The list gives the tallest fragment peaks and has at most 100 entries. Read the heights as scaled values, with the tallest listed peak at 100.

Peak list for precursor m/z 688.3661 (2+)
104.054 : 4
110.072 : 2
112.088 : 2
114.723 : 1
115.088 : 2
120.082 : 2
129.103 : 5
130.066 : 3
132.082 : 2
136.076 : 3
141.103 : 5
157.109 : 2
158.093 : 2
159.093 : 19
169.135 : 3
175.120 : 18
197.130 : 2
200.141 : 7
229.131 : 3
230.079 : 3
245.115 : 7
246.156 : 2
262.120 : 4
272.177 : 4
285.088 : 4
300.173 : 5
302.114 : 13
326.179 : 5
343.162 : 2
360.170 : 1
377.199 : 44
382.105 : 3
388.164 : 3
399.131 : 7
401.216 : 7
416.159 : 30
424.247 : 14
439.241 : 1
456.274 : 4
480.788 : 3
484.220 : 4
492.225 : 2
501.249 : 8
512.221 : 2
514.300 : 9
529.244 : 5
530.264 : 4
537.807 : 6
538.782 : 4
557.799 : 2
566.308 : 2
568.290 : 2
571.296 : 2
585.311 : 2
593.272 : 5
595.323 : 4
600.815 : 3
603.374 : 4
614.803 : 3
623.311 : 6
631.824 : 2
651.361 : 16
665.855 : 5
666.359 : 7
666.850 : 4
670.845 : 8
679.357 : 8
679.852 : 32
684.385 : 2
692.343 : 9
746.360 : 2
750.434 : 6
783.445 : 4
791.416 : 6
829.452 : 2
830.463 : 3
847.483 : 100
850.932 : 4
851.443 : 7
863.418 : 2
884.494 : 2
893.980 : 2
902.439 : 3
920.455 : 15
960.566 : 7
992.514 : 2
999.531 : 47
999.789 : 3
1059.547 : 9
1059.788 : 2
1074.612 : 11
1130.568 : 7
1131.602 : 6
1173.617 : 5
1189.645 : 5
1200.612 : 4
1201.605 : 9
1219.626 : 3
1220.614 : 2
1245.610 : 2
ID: LWREVVTDMAR, 99%
Mods: none
Formula: C60H98N18O17S
Precursor error: +7.1 ppm
Share of listed intensity explained: 41%
Backbone bonds with an ion: 10 of 10
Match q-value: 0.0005
From protein: 3-isopropylmalate dehydrogenase (leuB, A0A1M6E4N2)
Position in protein: 200-210
Measured neutral mass: 1374.718 Da
Explained peaks:
999.531,b8+
377.199,y3+
679.852,parent-NH3++
159.093,imm(W)
175.120,y1+
920.455,y8+
692.343,y6+
1201.605,b10+
679.357,parent-H2O++
1130.568,b9+
791.416,y7+
623.311,y10-NH3++
593.272,y5+
300.173,b2+
1173.617,a10+
272.177,a2+
538.782,y9++
456.274,b3+
530.264,y9-NH3++
783.445,b6+
104.054,imm(M)
229.131,y2-NH3+
902.439,y8-H2O+
568.290,b4-NH3+
585.311,b4+
684.385,b5+
1245.610,y10-NH3+
157.109,y1-H2O+
112.088,imm(R-NH3)
631.824,y10++
884.494,b7+
492.225,y4+
158.093,y1-NH3+
246.156,y2+
439.241,b3-NH3+
360.170,y3-NH3+

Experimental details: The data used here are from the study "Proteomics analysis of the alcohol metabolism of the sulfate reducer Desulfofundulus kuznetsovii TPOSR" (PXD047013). Species of origin: Desulfofundulus sp. TPOSR. Sample conditions: strain: TPOSR (DSM 110707); genome: GCF_011393055.1; material: cells; treatment: methanol (20 mM) as electron donor; time: mid-exponential phase. Proteins were cut into peptides with trypsin. How were the spectra acquired? On Orbitrap Exploris 480, using HCD.